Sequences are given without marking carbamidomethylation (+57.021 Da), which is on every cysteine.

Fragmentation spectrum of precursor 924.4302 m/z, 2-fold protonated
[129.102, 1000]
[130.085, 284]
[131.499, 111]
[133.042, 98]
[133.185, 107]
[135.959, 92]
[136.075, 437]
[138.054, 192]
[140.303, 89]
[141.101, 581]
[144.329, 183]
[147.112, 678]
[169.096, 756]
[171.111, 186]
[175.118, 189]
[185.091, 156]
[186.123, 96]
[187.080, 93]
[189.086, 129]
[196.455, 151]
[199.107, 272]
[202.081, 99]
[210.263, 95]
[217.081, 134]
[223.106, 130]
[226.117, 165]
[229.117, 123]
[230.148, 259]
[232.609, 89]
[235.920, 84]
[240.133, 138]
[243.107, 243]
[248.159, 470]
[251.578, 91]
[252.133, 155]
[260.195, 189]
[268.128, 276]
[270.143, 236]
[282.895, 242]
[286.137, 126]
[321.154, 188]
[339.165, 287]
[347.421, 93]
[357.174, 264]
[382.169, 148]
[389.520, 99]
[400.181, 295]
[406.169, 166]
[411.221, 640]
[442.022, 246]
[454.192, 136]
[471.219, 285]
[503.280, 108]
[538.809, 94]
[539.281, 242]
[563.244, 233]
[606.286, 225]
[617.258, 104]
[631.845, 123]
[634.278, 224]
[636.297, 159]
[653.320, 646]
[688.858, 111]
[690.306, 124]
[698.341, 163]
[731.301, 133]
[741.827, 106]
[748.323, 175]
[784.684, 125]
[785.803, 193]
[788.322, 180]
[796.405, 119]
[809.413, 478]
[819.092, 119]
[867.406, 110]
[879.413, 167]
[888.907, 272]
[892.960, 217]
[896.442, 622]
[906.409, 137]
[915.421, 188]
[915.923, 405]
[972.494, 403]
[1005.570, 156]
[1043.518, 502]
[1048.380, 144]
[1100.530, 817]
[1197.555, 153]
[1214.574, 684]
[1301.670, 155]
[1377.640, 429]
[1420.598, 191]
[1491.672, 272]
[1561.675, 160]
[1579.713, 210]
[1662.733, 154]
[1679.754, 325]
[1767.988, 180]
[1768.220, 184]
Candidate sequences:
1. APTSNYNGFSGVNQYTK [confident]
Formula: C81H118N22O28 | Monoisotopic mass: 1846.8486 Da | Precursor mass error: -1.5 ppm | Backbone bonds with an ion: 15 of 16 | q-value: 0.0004 | Cleavage: one end was not made by the enzyme
Assignments: y1 (147.112), y2 (248.159), y3 (411.221), y4 (539.281), y5 (653.320), y7 (809.413), y8 (896.442), y9 (1043.518), y10 (1100.530), y11 (1214.574), y12 (1377.640), y13 (1491.672), y15 (1679.754), y16++ (888.907), b2 (169.096), b3 (270.143), b4 (357.174), b5 (471.219), b6 (634.278), b7 (748.323), y1-H2O (129.102), y1-NH3 (130.085), y2-H2O (230.148), y5-NH3 (636.297), y8-NH3 (879.413), y11-NH3 (1197.555), y14-NH3 (1561.675), y15-NH3 (1662.733), b3-H2O (252.133), b4-H2O (339.165), b5-NH3 (454.192), b6-NH3 (617.258), b7-NH3 (731.301), b8-NH3 (788.322), b14-NH3 (1420.598), a2 (141.101), a6 (606.286), p-H2O++ (915.421), p-NH3++ (915.923), internal PT-CO (171.111), internal TS (189.086), internal PT (199.107), internal SN (202.081), internal NQ (243.107), internal PTS-H2O (268.128), internal PTS (286.137), internal PTSN (400.181), internal NQY (406.169), internal PTSNY (563.244), Y immonium (136.075)

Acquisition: The specimen is from Sparus aurata. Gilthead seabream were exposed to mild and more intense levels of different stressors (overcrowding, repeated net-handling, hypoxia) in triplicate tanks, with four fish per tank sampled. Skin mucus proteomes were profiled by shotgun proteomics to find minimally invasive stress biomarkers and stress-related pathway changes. Sample details: material: skin mucus; treatment: hypoxia. Digested with trypsin. Data acquired on Q Exactive.